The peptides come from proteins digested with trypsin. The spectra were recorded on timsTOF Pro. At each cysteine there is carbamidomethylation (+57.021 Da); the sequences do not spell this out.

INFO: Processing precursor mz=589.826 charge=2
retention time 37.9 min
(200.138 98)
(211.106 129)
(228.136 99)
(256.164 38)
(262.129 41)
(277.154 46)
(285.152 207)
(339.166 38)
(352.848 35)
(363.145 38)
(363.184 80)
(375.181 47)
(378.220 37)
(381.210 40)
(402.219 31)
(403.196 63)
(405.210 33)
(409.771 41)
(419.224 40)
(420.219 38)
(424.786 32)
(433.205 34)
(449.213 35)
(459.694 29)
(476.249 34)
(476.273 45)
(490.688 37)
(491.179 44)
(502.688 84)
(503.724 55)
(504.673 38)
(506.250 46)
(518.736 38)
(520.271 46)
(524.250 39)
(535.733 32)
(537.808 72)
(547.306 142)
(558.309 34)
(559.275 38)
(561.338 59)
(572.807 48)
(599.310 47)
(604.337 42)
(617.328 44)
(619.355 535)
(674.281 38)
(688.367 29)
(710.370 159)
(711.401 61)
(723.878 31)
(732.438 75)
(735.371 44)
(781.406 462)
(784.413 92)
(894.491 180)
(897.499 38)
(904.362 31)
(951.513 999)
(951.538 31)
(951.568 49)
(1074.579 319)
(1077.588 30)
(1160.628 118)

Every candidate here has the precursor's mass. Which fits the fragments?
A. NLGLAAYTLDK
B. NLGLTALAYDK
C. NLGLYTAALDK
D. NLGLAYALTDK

The answer is D, NLGLAYALTDK.

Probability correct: 0.99
Fragment matches: y9 = 951.513, y7 = 781.406, b3 = 285.152, y8 = 894.491, y6 = 710.370, y5 = 547.306, b2-NH3 = 211.106, b2 = 228.136, a2 = 200.138, y3 = 363.184, y4 = 476.273, b4-NH3 = 381.210, int. GLAY = 405.210